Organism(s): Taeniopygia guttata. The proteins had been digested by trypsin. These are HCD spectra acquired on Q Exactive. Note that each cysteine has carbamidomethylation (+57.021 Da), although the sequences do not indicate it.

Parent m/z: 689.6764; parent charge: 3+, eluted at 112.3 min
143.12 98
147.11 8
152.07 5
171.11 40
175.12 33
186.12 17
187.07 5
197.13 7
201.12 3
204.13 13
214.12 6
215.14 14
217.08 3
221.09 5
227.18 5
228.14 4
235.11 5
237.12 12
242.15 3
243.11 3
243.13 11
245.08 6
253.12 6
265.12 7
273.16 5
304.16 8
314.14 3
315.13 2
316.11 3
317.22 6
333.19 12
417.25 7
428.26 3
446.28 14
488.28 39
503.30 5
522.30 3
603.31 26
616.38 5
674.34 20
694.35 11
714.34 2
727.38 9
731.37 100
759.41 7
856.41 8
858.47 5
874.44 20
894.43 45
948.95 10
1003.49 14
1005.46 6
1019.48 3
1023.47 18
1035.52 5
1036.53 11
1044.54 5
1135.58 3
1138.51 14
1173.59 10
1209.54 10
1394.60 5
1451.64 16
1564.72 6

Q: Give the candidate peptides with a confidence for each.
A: AVFGKIGGQADEYGADALER
Confidence in the match: 99%

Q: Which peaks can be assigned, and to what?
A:
175.12  y1
304.16  y2
417.25  y3
488.28  y4
603.31  y5
674.34  y6
731.37  y7
894.43  y8
1023.47  y9
1138.51  y10
1209.54  y11
1451.64  y14
1564.72  y15
948.95  y18^2
171.11  b2
503.30  b5
616.38  b6
858.47  b9
1044.54  b11
1173.59  b12
714.34  y7-NH3
1005.46  y9-H2O
143.12  a2
186.12  int. GK
187.07  int. AD
215.14  int. LE-CO
217.08  int. DE-CO
221.09  int. YG
228.14  int. IGG
243.11  int. GGQ
243.13  int. LE
245.08  int. DE
314.14  int. GGQA
315.13  int. QAD
316.11  int. ADE
333.19  int. FGK
446.28  int. FGKI